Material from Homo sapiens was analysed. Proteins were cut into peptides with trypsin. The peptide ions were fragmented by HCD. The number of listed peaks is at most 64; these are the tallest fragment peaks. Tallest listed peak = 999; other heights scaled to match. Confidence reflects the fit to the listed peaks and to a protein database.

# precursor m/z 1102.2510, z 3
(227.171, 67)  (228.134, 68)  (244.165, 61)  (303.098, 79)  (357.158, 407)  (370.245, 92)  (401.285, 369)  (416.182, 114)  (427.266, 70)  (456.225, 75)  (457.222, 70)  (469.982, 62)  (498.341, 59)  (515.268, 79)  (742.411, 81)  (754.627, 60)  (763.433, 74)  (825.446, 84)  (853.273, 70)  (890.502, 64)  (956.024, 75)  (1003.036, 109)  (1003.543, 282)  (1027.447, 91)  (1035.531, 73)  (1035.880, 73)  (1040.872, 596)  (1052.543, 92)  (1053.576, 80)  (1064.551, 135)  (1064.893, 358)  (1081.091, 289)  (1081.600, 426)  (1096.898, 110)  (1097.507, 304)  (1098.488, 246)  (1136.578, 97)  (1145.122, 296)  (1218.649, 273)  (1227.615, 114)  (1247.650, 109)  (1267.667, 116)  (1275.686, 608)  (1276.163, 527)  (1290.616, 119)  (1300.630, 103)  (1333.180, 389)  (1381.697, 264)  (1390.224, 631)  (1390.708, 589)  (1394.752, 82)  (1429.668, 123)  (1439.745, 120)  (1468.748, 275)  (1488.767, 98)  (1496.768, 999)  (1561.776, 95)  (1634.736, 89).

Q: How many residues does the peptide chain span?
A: Residues: 30.

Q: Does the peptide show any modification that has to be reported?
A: The answer is no.

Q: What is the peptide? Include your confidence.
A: IAKGGVNDNFQGVLQNVRFVFGTTPEDILR, probability 99%

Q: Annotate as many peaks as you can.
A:
- 401.285: y3
- 742.411: y6
- 1247.650: y11
- 1394.752: y12
- 825.446: y14++
- 1003.036: y17++
- 1081.091: y19++
- 1145.122: y20++
- 1218.649: y21++
- 1275.686: y22++
- 1333.180: y23++
- 1390.224: y24++
- 1439.745: y25++
- 1496.768: y27++
- 1040.872: y28+++
- 1064.551: y29+++
- 370.245: b4
- 427.266: b5
- 956.024: b18++
- 1381.697: y24-NH3++
- 1064.893: y29+++ iso1
- 1081.600: y19++ iso1